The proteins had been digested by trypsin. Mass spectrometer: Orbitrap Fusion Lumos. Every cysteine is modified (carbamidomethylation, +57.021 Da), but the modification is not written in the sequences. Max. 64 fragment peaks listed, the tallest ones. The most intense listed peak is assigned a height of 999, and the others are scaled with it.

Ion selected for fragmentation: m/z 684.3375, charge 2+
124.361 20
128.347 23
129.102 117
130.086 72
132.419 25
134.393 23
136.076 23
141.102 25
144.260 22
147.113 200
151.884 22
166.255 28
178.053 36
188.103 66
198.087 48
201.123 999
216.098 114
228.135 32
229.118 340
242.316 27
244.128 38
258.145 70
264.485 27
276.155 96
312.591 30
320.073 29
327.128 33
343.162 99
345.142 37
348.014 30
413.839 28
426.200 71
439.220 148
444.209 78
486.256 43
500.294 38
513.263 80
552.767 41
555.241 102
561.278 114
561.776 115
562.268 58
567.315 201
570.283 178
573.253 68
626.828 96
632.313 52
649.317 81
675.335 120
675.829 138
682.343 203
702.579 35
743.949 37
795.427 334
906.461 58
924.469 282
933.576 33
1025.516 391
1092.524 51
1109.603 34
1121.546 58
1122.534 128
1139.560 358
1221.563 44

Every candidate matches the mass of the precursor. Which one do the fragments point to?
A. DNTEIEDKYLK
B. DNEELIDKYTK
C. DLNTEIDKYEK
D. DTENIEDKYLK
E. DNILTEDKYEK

Choice C (DLNTEIDKYEK).

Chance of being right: 99%
Peaks accounted for: y1 = 147.11; y2 = 276.16; y3 = 439.22; y4 = 567.32; y5 = 682.34; y6 = 795.43; y7 = 924.47; y8 = 1025.52; y8^2 = 513.26; y9 = 1139.56; y9^2 = 570.28; y10^2 = 626.83; b2 = 229.12; b3 = 343.16; b4 = 444.21; b5 = 573.25; b9 = 1092.52; b10 = 1221.56; y1-18 = 129.10; y1-17 = 130.09; y2-18 = 258.15; y7-18 = 906.46; y9-18 = 1121.55; y9-17 = 1122.53; y9-18^2 = 561.28; y9-17^2 = 561.78; b4-18 = 426.20; b5-18 = 555.24; a2 = 201.12; parent-18^2 = 675.34; parent-17^2 = 675.83; int NT-28 = 188.10; int NT-18 = 198.09; int NT = 216.10; int LN = 228.14; int DK = 244.13; int NTE-18 = 327.13; int NTE = 345.14; int EIDK = 486.26; immonium Y = 136.08